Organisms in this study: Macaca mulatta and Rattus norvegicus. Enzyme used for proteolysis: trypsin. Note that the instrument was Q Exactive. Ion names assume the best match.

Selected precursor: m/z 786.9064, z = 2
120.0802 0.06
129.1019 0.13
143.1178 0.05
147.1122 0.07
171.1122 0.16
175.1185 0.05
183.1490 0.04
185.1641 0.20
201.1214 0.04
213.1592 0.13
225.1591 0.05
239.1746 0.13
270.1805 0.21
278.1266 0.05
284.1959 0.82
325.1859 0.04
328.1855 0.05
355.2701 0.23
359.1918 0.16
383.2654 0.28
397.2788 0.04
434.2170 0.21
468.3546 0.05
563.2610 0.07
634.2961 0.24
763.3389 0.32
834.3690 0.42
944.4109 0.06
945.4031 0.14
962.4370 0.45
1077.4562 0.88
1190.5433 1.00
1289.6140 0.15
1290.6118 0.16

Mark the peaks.
y1 +R	175.1185
y2 +C	278.1266
y4 +GV	434.2170
y5 +E	563.2610
y6 +A	634.2961
y7 +E	763.3389
y8 +A	834.3690
y9 +Q	962.4370
y10 +D	1077.4562
y11 +L	1190.5433
y12 +V	1289.6140
b2 +LG	171.1122
b3 +L	284.1959
b4 +V	383.2654
y9-NH3	945.4031
a2	143.1178
a4	355.2701
int(LV-CO)	185.1641
int(LV)	213.1592
int(GLV)	270.1805
int(VLD)	328.1855
y12 isotope	1290.6118

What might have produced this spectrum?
{"LGLVLDQAEAEGVCR": "99%"}

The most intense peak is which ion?
The signal at m/z 1190.5433 corresponds to y11, namely the last 11 residues (LDQAEAEGVCR), charge 1+.

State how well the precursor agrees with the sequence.
The calculated m/z equals 786.9061; accordingly, the error equals +0.3 ppm.

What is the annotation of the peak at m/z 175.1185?
m/z 175.1185 represents y1, namely the last residue (R), charge 1+.